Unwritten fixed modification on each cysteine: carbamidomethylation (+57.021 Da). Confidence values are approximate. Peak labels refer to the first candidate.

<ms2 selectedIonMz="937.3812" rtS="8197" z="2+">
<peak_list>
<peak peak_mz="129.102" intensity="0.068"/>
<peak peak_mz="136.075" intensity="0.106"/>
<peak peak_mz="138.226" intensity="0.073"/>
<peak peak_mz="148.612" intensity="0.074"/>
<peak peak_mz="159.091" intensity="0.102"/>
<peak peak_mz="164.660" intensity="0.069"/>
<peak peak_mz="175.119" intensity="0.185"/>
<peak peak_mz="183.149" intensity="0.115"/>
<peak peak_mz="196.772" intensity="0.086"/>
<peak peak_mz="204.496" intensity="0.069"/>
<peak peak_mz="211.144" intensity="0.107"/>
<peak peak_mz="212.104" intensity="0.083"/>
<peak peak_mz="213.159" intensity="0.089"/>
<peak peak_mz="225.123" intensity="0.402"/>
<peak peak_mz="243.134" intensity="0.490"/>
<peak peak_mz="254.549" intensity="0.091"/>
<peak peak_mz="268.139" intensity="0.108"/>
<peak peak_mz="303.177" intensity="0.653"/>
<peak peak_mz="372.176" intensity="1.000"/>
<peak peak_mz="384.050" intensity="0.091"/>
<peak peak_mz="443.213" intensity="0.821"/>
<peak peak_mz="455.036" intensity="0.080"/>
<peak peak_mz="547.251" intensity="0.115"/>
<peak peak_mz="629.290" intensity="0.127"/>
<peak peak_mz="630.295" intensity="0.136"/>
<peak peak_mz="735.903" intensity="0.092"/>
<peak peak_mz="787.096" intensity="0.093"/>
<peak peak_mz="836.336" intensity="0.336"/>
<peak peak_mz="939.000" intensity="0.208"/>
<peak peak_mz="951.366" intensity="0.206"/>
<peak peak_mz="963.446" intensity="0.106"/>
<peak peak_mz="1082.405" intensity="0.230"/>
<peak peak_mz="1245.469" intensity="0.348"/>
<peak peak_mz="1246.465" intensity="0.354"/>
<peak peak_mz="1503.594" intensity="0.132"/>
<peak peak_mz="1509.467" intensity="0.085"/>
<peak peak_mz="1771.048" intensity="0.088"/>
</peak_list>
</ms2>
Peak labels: 175.119 -> y1, 303.177 -> y2, 547.251 -> y4, 836.336 -> y7, 951.366 -> y8, 1082.405 -> y9, 1245.469 -> y10, 243.134 -> b2, 372.176 -> b3, 443.213 -> b4, 629.290 -> b5, 225.123 -> b2-H2O, 136.075 -> imm Y, 159.091 -> imm W, 1246.465 -> y10 M+1
Sequence: [Acetyl]-SIEAWYMDSSDEDQR 0.99
Mods: acetylation on the N-terminus | Precursor mass error: +0.3 ppm | Source protein: Acireductone dioxygenase (ADI1, A0A8C4EKU5) | Measured neutral mass: 1872.748 Da | Residues the ladder does not order: S1-I2, S9-D11, E12-D13

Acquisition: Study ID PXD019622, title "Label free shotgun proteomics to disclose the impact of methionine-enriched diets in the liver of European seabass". The sample derives from Dicentrarchus labrax. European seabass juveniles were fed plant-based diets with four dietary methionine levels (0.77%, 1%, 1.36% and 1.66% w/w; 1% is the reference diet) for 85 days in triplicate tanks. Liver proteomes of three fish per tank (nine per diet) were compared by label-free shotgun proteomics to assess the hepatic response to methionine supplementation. The enzyme used for digestion was trypsin. The mass spectrometer was Q Exactive.